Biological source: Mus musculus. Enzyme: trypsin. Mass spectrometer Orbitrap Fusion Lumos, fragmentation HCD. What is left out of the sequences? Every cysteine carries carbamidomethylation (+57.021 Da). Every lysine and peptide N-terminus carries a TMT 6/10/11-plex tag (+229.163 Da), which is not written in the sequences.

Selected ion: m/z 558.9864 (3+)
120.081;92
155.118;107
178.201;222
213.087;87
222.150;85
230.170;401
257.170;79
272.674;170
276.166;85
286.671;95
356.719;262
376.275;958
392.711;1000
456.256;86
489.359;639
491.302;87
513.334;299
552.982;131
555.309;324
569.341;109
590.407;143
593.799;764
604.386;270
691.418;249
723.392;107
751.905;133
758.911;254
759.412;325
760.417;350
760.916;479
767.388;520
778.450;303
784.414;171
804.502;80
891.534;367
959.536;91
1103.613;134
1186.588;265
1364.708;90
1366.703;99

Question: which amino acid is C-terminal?
Lysine, i.e. K.

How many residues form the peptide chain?
It has 11 residues.

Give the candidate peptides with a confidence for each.
- GREPDLSSDIK | 0.99

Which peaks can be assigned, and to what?
internal PD (213.087) | b2 2+ (222.150) | whole tag (230.170) | b3 2+ (286.671) | y1 (376.275) | b5 2+ (392.711) | y2 (489.359) | precursor-H2O 3+ (552.982) | b3-NH3 (555.309) | b9 2+ (593.799) | y3 (604.386) | y4 (691.418) | b5-NH3 (767.388) | y5 (778.450) | b5 (784.414) | y6 (891.534) | y8 (1103.613) | b9 (1186.588)

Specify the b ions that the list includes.
b2, b3, b5 and b9.